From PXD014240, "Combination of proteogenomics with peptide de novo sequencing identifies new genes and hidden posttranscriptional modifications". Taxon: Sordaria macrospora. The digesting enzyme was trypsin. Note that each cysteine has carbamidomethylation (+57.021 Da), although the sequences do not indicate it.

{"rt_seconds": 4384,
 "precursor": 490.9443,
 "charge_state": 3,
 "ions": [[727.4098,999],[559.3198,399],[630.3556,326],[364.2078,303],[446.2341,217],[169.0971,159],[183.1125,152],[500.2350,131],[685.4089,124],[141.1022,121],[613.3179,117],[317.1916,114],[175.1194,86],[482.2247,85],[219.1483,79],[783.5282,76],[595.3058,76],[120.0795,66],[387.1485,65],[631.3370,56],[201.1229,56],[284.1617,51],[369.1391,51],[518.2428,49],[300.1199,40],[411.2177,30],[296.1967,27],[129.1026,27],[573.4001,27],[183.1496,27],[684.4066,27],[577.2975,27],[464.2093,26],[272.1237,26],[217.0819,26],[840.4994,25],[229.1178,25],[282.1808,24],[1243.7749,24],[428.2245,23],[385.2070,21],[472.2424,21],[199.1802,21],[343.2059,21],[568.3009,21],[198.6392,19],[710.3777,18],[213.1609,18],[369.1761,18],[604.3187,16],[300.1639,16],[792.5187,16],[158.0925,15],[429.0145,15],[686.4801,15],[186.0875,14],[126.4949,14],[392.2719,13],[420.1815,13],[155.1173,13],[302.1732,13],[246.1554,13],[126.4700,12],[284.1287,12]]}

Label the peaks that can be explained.
internal PA-28 at 141.1022, y1-17 at 158.0925, internal PA at 169.0971, y1 at 175.1194, a2 at 201.1229, internal DT at 217.0819, b2 at 229.1178, y2 at 246.1554, internal EAA at 272.1237, internal LPA at 282.1808, y3-17 at 300.1639, a3 at 302.1732, y3 at 317.1916, y7(2+) at 364.2078, internal AIEA at 385.2070, y4-18 at 428.2245, y4 at 446.2341, b5-18 at 500.2350, b5 at 518.2428, y5 at 559.3198, b6-18 at 613.3179, y6 at 630.3556, b6 at 631.3370, y7-17 at 710.3777, y7 at 727.4098, y8 at 840.4994

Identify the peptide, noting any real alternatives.
IDTTSLLPAIEAAR - 0.99

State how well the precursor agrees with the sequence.
The mass error is +1.4 ppm, as the calculated m/z is 490.9436.

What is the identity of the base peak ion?
m/z 727.4098 = y7; the last 7 residues (PAIEAAR), charge 1+.

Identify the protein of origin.
Xaa-Pro aminopeptidase (SMACR_02260, A0A8S8ZKV1), residues 222 to 235.